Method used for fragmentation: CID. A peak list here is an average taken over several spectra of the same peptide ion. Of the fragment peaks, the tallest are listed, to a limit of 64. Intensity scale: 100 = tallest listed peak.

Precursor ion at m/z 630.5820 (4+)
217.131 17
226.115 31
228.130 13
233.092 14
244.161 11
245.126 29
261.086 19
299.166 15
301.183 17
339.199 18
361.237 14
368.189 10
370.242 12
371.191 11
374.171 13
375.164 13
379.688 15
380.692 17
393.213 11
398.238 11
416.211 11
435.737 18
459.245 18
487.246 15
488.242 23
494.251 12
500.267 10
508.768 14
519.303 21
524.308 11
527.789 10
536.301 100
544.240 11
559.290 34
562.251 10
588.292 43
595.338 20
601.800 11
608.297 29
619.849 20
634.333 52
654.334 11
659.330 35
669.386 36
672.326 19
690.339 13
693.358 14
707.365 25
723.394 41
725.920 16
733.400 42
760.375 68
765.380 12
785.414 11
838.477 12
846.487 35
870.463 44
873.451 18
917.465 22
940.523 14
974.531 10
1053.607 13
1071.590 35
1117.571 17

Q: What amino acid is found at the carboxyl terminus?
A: That is lysine (K).

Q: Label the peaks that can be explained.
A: 244.161 y2 +PK, 301.183 y3 +G, 416.211 y4 +D, 487.246 y5 +A, 588.292 y6 +T, 659.330 y7 +A, 760.375 y8 +T, 380.692 y8^2, 873.451 y9 +I, 1117.571 y11 +PF, 559.290 y11^2, 261.086 b2 +ME, 374.171 b3 +L, 562.251 b5 +ST, 707.365 y14-NH3^2, 544.240 b5-H2O, 233.092 a2, 299.166 internal ANI

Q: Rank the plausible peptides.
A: MELSTLTQANISLPFITATADGPK
Estimated confidence: secure, 99%
Could also be: none in contention

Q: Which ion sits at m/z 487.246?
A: The peak at m/z 487.246 is assigned to y5, which represents the last 5 residues (ADGPK), charge 1+.

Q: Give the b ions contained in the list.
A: b2, b3 and b5.